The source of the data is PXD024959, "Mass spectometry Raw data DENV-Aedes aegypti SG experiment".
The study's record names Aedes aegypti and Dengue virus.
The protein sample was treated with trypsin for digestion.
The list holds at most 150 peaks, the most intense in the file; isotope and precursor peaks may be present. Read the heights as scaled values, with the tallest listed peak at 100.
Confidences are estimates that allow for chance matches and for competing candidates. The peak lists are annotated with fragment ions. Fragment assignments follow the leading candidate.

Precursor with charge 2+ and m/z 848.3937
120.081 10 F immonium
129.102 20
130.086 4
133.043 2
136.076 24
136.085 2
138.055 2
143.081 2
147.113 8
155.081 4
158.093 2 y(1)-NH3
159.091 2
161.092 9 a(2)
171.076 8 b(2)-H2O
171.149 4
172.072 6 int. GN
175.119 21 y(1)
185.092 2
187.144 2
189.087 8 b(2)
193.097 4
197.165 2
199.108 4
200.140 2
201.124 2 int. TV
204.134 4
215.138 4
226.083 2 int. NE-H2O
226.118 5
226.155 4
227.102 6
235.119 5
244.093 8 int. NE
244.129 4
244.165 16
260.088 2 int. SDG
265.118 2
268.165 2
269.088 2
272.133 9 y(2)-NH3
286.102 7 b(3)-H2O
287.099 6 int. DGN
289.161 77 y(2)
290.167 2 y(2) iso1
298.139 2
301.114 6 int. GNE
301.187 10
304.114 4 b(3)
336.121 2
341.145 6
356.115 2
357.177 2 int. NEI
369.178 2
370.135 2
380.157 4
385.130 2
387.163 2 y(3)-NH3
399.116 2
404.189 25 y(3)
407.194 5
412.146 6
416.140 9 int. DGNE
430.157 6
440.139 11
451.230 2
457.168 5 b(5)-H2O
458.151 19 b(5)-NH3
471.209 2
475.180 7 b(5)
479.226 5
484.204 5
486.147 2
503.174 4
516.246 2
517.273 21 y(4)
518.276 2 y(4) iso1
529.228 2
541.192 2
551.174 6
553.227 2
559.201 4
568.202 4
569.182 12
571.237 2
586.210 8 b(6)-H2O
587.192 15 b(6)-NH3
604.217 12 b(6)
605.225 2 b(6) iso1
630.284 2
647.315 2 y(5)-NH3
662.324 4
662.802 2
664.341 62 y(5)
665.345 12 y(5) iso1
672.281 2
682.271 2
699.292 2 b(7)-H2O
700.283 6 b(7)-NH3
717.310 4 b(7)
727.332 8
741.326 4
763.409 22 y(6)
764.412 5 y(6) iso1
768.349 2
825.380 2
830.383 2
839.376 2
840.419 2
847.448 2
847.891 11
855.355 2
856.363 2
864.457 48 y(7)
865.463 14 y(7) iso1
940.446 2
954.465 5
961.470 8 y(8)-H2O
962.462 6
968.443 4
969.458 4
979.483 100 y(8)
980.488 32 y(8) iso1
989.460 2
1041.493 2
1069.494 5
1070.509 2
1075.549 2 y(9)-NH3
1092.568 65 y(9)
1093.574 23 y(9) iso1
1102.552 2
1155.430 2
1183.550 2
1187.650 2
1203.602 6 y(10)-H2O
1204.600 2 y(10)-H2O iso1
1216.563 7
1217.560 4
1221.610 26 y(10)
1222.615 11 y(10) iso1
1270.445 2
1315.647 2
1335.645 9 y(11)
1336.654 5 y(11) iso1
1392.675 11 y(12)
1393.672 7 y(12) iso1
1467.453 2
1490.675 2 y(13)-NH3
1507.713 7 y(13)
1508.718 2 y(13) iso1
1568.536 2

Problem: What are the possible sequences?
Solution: TSDGNEIDTVFIDNR
Confidence: 99%
Alternative assignments: none close

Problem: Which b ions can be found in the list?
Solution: b2, b3, b5, b6 and b7.

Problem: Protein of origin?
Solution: Uncharacterized protein (5574541, A0A6I8TK33, Aedes aegypti), residues 212 to 226 (shared; other genes: 1).